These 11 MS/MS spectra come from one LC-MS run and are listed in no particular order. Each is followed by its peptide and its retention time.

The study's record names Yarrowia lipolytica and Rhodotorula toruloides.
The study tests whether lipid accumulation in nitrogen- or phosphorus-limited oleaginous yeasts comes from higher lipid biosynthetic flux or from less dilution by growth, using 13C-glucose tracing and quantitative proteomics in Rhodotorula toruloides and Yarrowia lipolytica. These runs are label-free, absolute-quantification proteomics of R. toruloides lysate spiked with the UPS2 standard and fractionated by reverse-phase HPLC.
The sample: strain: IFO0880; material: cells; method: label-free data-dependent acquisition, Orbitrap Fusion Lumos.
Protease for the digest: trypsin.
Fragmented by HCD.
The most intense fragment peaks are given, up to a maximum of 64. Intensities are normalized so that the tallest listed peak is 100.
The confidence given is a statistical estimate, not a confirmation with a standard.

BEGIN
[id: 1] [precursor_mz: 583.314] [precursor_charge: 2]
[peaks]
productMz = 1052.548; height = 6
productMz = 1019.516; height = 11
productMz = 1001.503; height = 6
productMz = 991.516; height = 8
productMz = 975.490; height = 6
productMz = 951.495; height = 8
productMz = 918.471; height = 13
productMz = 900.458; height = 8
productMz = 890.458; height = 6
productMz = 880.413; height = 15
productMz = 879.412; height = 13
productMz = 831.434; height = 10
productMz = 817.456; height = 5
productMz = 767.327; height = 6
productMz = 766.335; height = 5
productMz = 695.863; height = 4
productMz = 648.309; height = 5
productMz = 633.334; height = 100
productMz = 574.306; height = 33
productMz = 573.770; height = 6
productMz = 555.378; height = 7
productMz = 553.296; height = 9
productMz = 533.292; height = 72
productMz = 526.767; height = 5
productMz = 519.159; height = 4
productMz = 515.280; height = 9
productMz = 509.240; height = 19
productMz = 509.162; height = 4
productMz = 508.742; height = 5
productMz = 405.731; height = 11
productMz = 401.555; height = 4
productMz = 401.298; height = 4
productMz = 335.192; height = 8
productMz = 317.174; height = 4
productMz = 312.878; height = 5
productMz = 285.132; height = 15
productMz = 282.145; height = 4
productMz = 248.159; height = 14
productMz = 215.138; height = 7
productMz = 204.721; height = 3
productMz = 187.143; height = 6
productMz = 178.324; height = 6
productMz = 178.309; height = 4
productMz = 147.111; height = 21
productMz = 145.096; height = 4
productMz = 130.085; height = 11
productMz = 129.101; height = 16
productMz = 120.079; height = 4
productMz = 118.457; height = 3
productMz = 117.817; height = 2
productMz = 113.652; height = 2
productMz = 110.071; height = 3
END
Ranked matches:
1. LTFRDPTSTK (99%)
Peak labels:
ion	m/z
y1	147.111
y2	248.159
y3	335.192
y5	533.292
y6	648.309
y8	951.495
y9	1052.548
y9^2	526.767
b2	215.138
b5	633.334
b5^2	317.174
b7	831.434
b8	918.471
b9	1019.516
y1-18	129.101
y1-17	130.085
y5-18	515.280
b8-18	900.458
b9-18	1001.503
a2	187.143
a9	991.516
precursor-18^2	574.306
imm F	120.079
Elution time: 33.5 minutes

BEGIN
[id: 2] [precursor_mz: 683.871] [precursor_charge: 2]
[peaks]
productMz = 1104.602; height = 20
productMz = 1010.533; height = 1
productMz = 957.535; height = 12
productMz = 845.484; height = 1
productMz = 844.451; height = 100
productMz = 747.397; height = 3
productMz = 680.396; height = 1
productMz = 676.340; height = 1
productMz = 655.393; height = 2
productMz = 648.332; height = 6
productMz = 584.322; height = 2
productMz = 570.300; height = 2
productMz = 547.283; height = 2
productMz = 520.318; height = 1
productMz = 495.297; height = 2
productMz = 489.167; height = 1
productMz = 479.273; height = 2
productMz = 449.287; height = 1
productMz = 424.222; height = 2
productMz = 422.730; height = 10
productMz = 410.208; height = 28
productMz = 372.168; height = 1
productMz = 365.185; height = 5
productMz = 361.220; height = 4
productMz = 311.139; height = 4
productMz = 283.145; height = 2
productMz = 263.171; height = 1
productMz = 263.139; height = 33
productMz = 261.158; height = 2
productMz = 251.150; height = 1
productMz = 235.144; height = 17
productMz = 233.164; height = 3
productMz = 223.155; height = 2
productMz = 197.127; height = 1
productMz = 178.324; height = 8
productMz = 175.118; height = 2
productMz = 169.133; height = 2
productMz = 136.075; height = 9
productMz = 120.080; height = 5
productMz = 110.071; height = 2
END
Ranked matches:
1. VYFLPVTADSVR (99%)
Peak labels:
ion	m/z
y1	175.118
y3	361.220
y5	547.283
y6	648.332
y7	747.397
y8	844.451
y8^2	422.730
y9	957.535
y9^2	479.273
y10	1104.602
b2	263.139
b3	410.208
a2	235.144
int. PV-28	169.133
int. PV	197.127
int. FL-28	233.164
int. FL	261.158
int. YF-28	283.145
int. YF	311.139
int. YFL	424.222
imm F	120.080
imm Y	136.075
Elution time: 70.7 minutes

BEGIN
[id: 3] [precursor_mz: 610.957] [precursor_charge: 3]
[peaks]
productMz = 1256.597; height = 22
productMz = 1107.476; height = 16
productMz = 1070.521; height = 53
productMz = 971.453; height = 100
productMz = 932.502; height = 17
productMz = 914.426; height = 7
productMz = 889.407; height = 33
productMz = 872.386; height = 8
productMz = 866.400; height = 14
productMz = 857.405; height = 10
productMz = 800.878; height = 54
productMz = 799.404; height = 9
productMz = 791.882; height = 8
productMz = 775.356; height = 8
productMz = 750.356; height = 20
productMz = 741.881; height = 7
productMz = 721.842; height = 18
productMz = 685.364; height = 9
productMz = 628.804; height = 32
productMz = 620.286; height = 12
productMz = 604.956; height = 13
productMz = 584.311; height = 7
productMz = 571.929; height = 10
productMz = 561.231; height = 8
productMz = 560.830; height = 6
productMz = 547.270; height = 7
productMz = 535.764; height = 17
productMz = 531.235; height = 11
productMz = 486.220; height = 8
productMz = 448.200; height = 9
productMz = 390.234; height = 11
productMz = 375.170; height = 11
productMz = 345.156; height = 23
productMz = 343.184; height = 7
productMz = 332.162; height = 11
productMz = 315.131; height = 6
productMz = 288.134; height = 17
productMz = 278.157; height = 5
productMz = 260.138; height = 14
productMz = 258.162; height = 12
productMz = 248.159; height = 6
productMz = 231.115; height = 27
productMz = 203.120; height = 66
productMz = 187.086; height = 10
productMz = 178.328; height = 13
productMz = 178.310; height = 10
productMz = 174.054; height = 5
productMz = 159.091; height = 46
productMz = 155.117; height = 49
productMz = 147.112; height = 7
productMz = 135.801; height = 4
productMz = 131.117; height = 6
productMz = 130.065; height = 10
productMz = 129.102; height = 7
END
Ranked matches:
1. VMTGWWVGDNTGHAATK (99%)
Peak labels:
ion	m/z
y1	147.112
y2	248.159
y4	390.234
y6	584.311
y7	685.364
y7^2	343.184
y8	799.404
y9	914.426
y10	971.453
y11	1070.521
y11^2	535.764
y12	1256.597
y12^2	628.804
y13^2	721.842
y14^2	750.356
y15^2	800.878
y16^2	866.400
b2	231.115
b3	332.162
y1-18	129.102
y12-17^2	620.286
a2	203.120
precursor-18^3	604.956
int. TGW	345.156
int. TGWW	531.235
imm W	159.091
Elution time: 54.2 minutes

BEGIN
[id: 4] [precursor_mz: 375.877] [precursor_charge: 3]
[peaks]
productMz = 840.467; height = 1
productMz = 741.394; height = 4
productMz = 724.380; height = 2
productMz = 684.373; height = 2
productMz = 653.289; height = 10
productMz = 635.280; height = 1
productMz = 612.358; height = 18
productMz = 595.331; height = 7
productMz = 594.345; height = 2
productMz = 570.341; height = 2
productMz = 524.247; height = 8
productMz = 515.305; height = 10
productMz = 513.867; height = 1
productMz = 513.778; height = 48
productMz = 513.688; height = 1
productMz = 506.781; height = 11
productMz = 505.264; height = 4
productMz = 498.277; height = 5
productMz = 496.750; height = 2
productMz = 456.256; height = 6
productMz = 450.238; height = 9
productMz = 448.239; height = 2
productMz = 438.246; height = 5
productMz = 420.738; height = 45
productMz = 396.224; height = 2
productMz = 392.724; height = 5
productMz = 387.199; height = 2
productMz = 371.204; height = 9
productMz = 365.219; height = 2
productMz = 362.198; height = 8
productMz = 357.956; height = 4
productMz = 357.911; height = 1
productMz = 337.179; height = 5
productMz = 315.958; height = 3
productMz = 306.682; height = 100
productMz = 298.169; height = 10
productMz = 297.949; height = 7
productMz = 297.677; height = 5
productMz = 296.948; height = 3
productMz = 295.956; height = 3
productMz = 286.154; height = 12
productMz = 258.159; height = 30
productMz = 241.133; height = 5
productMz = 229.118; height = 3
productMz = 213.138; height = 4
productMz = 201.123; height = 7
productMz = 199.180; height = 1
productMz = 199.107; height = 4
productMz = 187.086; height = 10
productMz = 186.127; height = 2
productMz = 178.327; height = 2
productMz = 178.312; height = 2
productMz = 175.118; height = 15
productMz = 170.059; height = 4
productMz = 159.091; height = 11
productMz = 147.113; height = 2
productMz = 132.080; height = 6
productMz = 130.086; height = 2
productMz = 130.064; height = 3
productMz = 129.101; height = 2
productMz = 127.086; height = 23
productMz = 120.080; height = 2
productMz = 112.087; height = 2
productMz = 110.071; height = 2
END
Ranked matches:
1. VWVEPPSRR (99%)
Peak labels:
ion	m/z
y1	175.118
y4	515.305
y4^2	258.159
y5	612.358
y5^2	306.682
y6	741.394
y6^2	371.204
y7	840.467
y7^2	420.738
y8^2	513.778
b2	286.154
y4-17	498.277
y5-18	594.345
y5-17	595.331
y5-18^2	297.677
y5-17^2	298.169
y6-17	724.380
y6-18^2	362.198
y8-17^2	505.264
int. VE-28	201.123
int. VE	229.118
int. PPSR	438.246
imm R-17	112.087
imm W	159.091
Elution time: 32.3 minutes

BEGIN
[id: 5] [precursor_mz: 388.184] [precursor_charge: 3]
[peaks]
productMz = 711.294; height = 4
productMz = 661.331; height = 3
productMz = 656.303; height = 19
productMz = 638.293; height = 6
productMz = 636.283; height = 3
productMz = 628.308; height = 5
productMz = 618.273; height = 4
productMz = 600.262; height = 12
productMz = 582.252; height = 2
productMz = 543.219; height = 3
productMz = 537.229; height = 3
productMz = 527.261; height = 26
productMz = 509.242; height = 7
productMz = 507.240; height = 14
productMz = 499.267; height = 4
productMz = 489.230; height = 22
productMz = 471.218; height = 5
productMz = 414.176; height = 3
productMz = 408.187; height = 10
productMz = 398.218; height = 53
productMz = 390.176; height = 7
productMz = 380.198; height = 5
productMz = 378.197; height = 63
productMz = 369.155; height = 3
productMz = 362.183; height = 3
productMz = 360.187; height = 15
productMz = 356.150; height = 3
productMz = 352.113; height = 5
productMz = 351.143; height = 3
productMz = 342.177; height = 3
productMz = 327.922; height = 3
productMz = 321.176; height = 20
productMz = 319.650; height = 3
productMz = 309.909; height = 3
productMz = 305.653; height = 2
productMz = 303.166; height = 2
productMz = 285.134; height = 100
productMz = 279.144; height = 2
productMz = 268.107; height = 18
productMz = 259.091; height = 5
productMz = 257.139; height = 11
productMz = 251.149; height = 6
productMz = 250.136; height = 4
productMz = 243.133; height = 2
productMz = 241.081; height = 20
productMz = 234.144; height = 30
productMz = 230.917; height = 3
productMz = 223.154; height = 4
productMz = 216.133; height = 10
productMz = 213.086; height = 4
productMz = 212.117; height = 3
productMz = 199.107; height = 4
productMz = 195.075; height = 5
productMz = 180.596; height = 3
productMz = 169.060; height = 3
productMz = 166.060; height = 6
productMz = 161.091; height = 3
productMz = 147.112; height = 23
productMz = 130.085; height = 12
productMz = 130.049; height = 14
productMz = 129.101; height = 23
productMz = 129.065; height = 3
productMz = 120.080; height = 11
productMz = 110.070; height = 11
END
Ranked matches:
1. FHIEEEGSSK (99%)
Peak labels:
ion	m/z
y1	147.112
y2	234.144
y3	321.176
y3^2	161.091
y4	378.197
y5	507.240
y6	636.283
b2	285.134
b3	398.218
b4	527.261
b5	656.303
y1-18	129.101
y1-17	130.085
y2-18	216.133
y3-18	303.166
y4-18	360.187
y4-18^2	180.596
y5-18	489.230
y6-18	618.273
b5-18	638.293
b5-18^2	319.650
a2	257.139
a4	499.267
a5	628.308
int. HI-28	223.154
int. EE-18	241.081
int. IE	243.133
int. HI	251.149
int. EE	259.091
imm H	110.070
imm F	120.080
Elution time: 24.3 minutes

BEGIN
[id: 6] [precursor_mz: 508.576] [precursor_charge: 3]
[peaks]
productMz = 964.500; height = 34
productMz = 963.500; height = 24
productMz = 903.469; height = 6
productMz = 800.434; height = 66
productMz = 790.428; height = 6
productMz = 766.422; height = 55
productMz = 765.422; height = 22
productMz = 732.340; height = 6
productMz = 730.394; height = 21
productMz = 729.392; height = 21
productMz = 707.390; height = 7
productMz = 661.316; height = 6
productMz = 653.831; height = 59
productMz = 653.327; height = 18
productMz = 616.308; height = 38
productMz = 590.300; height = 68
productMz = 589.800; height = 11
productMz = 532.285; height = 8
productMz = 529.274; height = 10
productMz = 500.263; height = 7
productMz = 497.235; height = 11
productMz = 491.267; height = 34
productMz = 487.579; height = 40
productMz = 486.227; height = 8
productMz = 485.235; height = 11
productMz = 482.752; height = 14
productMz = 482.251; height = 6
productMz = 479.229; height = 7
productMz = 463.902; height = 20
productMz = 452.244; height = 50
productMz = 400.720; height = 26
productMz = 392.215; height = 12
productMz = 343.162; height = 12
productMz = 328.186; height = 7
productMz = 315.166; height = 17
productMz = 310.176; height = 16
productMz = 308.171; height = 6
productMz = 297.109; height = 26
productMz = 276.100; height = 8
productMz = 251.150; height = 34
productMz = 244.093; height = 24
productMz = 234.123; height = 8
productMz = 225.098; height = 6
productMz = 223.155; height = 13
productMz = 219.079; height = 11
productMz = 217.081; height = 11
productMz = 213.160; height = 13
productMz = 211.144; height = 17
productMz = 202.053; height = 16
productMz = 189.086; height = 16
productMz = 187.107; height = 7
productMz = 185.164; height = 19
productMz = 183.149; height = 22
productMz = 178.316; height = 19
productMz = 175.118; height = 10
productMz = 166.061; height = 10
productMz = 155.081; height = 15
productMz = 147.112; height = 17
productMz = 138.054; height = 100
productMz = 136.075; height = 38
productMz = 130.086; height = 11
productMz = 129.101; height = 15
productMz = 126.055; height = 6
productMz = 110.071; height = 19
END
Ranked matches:
1. AM[+15.9949]GADVYALSHSASK (99%)
Peak labels:
ion	m/z
y1	147.112
y4	392.215
y5	529.274
y6	616.308
y7	729.392
y8	800.434
y8^2	400.720
y9	963.500
y9^2	482.251
y13^2	653.327
b2	219.079
b3	276.100
y1-18	129.101
y1-17	130.086
b2-64	155.081
b6-64	497.235
int. GAD	244.093
int. GADV	343.162
imm H	110.071
imm Y	136.075
Elution time: 33.8 minutes

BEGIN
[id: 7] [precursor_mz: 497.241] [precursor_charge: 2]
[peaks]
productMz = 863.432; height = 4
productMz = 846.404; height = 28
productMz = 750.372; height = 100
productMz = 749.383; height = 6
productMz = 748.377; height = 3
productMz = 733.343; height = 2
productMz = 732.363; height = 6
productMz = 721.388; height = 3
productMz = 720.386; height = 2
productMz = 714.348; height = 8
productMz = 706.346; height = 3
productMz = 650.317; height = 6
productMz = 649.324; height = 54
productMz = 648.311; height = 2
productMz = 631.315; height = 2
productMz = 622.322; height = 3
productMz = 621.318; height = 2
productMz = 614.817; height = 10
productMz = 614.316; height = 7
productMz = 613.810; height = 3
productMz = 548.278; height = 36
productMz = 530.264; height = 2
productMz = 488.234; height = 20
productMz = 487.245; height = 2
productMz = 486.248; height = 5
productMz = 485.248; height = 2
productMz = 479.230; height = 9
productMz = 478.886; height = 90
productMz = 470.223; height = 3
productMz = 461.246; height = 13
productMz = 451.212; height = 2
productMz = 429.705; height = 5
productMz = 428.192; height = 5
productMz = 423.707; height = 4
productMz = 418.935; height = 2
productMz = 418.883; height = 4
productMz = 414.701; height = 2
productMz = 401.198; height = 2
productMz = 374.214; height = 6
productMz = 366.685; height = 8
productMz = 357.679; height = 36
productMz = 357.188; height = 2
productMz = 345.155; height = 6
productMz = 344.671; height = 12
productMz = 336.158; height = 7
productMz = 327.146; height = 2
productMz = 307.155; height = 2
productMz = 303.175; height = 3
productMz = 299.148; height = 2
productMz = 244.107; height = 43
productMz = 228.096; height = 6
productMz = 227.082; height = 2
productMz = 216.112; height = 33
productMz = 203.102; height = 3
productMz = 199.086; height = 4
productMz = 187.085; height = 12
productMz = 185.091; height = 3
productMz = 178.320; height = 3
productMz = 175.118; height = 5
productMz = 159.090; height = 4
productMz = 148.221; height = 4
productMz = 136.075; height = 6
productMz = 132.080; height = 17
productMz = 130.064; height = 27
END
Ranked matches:
1. GWTTSSAQR (99%)
Peak labels:
ion	m/z
y1	175.118
y2	303.175
y3	374.214
y4	461.246
y5	548.278
y6	649.324
y7	750.372
b2	244.107
b3	345.155
y3-17	357.188
y5-18	530.264
y6-18	631.315
y7-18	732.363
y7-17	733.343
y7-18^2	366.685
b3-18	327.146
b4-18	428.192
a2	216.112
precursor-18^2	488.234
int. TT-18	185.091
int. TT	203.102
imm W	159.090
Elution time: 20.2 minutes

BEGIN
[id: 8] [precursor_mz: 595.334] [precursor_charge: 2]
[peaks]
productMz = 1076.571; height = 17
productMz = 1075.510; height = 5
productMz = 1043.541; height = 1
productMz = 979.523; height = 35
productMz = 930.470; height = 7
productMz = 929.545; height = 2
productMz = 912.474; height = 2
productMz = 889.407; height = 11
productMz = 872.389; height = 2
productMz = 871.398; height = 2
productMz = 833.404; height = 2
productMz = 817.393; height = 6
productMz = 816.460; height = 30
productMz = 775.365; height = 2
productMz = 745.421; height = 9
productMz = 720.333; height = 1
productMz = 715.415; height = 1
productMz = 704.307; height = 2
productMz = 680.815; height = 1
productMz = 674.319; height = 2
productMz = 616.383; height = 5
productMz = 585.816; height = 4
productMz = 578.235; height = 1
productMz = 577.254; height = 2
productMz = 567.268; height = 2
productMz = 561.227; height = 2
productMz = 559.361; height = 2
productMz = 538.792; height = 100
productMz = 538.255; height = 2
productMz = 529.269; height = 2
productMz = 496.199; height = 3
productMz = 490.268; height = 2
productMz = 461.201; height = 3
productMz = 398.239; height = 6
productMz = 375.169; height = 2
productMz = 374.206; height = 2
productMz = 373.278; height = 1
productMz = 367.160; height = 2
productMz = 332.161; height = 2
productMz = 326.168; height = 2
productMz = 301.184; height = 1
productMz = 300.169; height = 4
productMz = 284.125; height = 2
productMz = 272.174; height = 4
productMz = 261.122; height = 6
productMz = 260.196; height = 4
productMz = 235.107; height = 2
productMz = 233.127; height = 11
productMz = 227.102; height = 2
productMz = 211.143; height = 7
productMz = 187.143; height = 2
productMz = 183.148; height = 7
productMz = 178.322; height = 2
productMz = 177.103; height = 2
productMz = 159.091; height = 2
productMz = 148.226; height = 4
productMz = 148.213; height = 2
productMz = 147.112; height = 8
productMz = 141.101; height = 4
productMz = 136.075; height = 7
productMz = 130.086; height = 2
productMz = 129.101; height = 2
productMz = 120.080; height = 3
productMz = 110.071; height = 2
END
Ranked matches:
1. IPYAEGWLIK (99%)
Peak labels:
ion	m/z
y1	147.112
y2	260.196
y3	373.278
y4	559.361
y5	616.383
y6	745.421
y7	816.460
y8	979.523
y8^2	490.268
y9	1076.571
y9^2	538.792
b2	211.143
b3	374.206
b7	817.393
b8	930.470
b9	1043.541
y1-18	129.101
y1-17	130.086
b8-18	912.474
a2	183.148
int. PY-28	233.127
int. YA	235.107
int. PY	261.122
int. WL-28	272.174
int. WL	300.169
int. PYA	332.161
int. PYAE	461.201
int. PYAEGW	704.307
imm Y	136.075
imm W	159.091
Elution time: 71.5 minutes

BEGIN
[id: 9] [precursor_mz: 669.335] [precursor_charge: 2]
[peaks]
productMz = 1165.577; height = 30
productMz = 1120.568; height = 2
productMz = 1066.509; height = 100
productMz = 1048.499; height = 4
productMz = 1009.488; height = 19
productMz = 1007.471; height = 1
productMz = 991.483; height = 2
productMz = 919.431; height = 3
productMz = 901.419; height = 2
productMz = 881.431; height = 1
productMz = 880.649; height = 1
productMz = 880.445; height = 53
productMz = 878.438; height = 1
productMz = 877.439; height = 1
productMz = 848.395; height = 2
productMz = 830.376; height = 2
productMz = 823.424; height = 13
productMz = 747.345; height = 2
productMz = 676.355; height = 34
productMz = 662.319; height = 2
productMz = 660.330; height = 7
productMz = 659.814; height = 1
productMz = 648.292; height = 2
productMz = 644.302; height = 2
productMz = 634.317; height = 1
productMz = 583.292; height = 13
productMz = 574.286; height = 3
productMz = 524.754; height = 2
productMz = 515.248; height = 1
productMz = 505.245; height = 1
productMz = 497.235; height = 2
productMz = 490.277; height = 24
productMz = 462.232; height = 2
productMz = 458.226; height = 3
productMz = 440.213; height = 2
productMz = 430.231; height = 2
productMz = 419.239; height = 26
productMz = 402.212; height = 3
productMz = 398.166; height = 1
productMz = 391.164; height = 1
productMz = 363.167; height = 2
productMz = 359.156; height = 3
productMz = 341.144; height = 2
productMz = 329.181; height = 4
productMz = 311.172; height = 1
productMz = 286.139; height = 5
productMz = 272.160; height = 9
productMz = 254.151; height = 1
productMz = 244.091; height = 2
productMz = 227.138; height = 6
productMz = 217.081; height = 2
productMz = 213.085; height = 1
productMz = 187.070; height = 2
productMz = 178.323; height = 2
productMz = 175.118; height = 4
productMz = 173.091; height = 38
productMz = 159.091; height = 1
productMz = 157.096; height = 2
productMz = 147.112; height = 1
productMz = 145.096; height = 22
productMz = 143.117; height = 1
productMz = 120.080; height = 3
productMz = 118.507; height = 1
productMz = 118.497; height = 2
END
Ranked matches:
1. TAVGEGFWAPFR (99%)
Peak labels:
ion	m/z
y1	175.118
y3	419.239
y4	490.277
y5	676.355
y6	823.424
y7	880.445
y8	1009.488
y8^2	505.245
y9	1066.509
y10	1165.577
y10^2	583.292
b2	173.091
b3	272.160
b4	329.181
b5	458.226
b6	515.248
b7	662.319
b8	848.395
b9	919.431
y3-17	402.212
y8-18	991.483
y9-18	1048.499
y9-18^2	524.754
y10-18^2	574.286
b3-18	254.151
b4-18	311.172
b5-18	440.213
b6-18	497.235
b7-18	644.302
b8-18	830.376
b9-18	901.419
a2	145.096
a5	430.231
a7	634.317
precursor-18^2	660.330
int. VG	157.096
int. GE	187.070
int. GEG	244.091
int. VGE	286.139
int. GEGF	391.164
imm F	120.080
imm W	159.091
Elution time: 75.6 minutes

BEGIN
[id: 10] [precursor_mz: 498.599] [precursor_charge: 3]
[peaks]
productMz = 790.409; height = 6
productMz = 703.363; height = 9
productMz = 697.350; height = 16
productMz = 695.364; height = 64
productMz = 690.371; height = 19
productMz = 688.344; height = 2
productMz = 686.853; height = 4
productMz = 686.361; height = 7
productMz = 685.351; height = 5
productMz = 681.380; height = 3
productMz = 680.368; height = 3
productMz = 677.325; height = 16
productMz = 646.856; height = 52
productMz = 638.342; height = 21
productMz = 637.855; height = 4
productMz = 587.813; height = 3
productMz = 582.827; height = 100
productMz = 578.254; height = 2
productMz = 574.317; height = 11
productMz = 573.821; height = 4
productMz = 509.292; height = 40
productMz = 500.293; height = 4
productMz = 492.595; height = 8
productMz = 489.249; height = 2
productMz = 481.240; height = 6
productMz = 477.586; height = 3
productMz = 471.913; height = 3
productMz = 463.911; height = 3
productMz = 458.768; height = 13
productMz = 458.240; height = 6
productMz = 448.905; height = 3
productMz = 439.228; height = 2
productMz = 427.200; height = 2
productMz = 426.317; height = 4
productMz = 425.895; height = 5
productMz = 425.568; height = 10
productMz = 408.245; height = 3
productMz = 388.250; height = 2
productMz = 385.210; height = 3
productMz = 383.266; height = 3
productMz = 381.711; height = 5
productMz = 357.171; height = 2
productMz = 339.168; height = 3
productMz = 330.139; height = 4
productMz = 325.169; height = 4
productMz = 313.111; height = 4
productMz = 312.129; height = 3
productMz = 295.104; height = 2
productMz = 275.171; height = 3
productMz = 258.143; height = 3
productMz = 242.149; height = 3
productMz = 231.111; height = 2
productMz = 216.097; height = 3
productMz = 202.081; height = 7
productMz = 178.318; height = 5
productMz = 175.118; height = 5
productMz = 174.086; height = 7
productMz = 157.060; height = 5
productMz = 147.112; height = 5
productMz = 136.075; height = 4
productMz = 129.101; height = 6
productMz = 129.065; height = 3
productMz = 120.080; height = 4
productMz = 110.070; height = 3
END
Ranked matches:
1. NSQFTTQVISGRR (99%)
Peak labels:
ion	m/z
y1	175.118
y7^2	408.245
y8^2	458.768
y9^2	509.292
y10^2	582.827
y11^2	646.856
y12^2	690.371
b2	202.081
b3	330.139
b5	578.254
y10-18^2	573.821
y10-17^2	574.317
y11-18^2	637.855
y11-17^2	638.342
b3-18	312.129
b3-17	313.111
a2	174.086
precursor-18^3	492.595
int. SQ	216.097
int. ISG	258.143
imm F	120.080
Elution time: 35.4 minutes

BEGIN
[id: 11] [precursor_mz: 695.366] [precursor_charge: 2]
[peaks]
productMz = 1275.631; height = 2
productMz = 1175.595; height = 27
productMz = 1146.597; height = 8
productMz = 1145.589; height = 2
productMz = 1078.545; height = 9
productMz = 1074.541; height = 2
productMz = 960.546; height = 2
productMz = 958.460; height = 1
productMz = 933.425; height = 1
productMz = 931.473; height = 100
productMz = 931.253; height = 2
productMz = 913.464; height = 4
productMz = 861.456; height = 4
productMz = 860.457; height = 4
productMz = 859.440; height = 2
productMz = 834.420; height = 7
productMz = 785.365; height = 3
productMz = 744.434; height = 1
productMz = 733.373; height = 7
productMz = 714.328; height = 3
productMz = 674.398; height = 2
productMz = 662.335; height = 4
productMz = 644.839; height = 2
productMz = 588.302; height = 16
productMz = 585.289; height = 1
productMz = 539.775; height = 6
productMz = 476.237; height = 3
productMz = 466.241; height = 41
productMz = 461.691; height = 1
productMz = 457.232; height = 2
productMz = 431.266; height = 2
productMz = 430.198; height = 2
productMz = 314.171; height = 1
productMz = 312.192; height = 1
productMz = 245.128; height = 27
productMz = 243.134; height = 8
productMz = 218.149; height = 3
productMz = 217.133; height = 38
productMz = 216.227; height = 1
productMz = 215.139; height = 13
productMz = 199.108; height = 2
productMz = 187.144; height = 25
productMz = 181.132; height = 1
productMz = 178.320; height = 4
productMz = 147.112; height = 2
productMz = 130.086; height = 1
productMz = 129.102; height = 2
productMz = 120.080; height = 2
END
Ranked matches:
1. TLPFPTASVEEAK (99%)
Peak labels:
ion	m/z
y1	147.112
y2	218.149
y4	476.237
y6	662.335
y7	733.373
y8	834.420
y9	931.473
y9^2	466.241
y10	1078.545
y10^2	539.775
y11	1175.595
y11^2	588.302
y12^2	644.839
b2	215.139
b3	312.192
y1-18	129.102
y1-17	130.086
y9-18	913.464
y9-18^2	457.232
a2	187.144
int. PT	199.108
int. PF-28	217.133
int. PF	245.128
int. PTASVE	585.289
imm F	120.080
Elution time: 60.0 minutes